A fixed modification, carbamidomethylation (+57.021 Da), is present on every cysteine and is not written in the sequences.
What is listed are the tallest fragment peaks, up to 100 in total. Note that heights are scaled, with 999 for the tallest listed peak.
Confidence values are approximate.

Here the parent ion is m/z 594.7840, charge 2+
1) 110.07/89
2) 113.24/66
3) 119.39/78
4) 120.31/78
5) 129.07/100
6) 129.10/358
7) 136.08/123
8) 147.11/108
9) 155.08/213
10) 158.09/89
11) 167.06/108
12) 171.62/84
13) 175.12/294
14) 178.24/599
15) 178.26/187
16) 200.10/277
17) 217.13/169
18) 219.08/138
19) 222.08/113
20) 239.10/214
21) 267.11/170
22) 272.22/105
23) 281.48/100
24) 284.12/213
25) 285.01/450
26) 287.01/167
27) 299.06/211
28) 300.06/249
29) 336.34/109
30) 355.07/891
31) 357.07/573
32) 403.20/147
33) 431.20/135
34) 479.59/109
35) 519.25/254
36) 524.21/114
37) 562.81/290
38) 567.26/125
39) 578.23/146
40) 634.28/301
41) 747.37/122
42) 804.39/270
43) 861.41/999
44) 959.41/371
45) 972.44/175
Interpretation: GAAQGGLDSEQR
Confidence: almost certain
Modifications: none; Molecular formula: C46H77N17O20; Calculated monoisotopic mass: 1187.5531 Da; Precursor error: +0.3 ppm; Share of listed intensity explained: 28%; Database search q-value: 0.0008; Observed mass: 1187.553 Da
Peaks accounted for:
  861.41 y8
  634.28 y5
  175.12 y1
  200.10 b3
  804.39 y7
  519.25 y4
  972.44 y9-NH3
  747.37 y6
  129.07 b2
  158.09 y1-NH3

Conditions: Species of origin: Moorella thermoacetica ATCC 39073. Experimental condition: strain: ATCC 39073. Cleaved with trypsin. Acquisition: HCD on Orbitrap Fusion Lumos.